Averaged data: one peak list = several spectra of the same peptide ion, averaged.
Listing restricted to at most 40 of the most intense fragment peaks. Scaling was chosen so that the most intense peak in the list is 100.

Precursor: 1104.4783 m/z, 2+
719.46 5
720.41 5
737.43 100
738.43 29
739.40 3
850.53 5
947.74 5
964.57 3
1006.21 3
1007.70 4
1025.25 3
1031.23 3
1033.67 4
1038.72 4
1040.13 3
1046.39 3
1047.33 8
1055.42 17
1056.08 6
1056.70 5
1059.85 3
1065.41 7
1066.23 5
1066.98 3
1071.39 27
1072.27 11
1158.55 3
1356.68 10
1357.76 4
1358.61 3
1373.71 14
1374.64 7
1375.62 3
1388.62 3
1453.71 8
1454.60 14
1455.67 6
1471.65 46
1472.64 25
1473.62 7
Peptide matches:
#1 SIIYNNDS[+79.9663]QENIPYDNTK, probability 85%
#2 other, probability 15%
Monoisotopic mass: 2206.9420 Da
Matched intensity: 66%
Bond coverage: 4 of 17
Peak assignments:
719.46 5 y6-H2O
720.41 5 ?
737.43 100 y6
738.43 29 y6+i
739.40 3 ?
850.53 5 y7
947.74 5 ?
964.57 3 y8
1006.21 3 ?
1007.70 4 ?
1025.25 3 ?
1031.23 3 ?
1033.67 4 ?
1038.72 4 ?
1040.13 3 ?
1046.39 3 ?
1047.33 8 ?
1055.42 17 prec-H3PO4^2
1056.08 6 ?
1056.70 5 ?
1059.85 3 ?
1065.41 7 ?
1066.23 5 ?
1066.98 3 ?
1071.39 27 ?
1072.27 11 ?
1158.55 3 ?
1356.68 10 ?
1357.76 4 ?
1358.61 3 ?
1373.71 14 b12-H3PO4
1374.64 7 b12-H3PO4+i
1375.62 3 ?
1388.62 3 y11
1453.71 8 b12-H2O
1454.60 14 b12-NH3
1455.67 6 b12-NH3+i
1471.65 46 b12
1472.64 25 b12+i
1473.62 7 ?

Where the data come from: Taxonomy: Plasmodium falciparum. Fragment ions were generated by CID. Fragment masses are of low resolution, good to about 0.5 m/z.